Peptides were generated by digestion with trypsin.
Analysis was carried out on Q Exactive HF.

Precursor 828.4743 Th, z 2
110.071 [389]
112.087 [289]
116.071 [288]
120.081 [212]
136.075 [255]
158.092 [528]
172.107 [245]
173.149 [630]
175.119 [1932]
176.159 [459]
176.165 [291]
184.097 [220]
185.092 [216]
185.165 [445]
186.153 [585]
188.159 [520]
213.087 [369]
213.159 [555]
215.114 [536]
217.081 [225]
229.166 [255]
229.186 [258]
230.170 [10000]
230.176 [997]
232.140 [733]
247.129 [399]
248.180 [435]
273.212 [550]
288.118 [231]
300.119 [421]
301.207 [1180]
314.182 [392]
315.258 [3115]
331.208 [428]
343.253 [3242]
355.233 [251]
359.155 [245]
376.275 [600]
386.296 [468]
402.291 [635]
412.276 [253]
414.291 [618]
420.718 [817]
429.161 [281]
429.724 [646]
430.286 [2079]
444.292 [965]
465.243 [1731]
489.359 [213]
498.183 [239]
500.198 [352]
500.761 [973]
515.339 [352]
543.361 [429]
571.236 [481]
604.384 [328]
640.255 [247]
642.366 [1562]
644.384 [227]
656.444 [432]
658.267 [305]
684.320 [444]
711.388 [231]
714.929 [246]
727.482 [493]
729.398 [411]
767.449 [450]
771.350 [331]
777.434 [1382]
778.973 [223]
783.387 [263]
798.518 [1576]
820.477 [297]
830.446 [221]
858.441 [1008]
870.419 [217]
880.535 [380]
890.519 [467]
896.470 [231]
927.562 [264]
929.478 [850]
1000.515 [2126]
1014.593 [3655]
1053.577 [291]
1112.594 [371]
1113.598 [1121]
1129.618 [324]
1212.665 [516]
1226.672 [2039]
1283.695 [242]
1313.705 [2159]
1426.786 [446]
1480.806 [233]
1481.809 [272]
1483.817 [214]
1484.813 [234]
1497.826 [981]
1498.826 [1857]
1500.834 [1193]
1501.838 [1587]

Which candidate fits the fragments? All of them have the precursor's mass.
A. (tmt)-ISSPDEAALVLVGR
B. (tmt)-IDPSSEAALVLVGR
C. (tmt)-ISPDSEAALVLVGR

Choose C, (tmt)-ISPDSEAALVLVGR. b and y ions matched to peaks: 19 for A, 19 for B and 22 for C.

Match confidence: 99%
Ions assigned: immonium R-NH3 (112.087); y1-NH3 (158.092); y1 (175.119); SP internal (185.092); LV-CO internal (185.165); PD internal (213.087); LV internal (213.159); y2-NH3 (215.114); SE internal (217.081); tag ion (230.170); y2 (232.140); SEA internal (288.118); SPD internal (300.119); y3-NH3 (314.182); a1 (315.258); y3 (331.208); b1 (343.253); AALV internal (355.233); SEAA internal (359.155); a2 (402.291); b2-H2O (412.276); PDSE internal (429.161); b2 (430.286); y4 (444.292); PDSEA internal (500.198); y5 (543.361); PDSEAA internal (571.236); b4 (642.366); y6 (656.444); b5-H2O (711.388); y7 (727.482); b5 (729.398); y8 (798.518); a6 (830.446); b6 (858.441); y9 (927.562); b7 (929.478); b8 (1000.515); y10 (1014.593); y11-NH3 (1112.594); b9 (1113.598); y11 (1129.618); b10 (1212.665); y12 (1226.672); y13 (1313.705)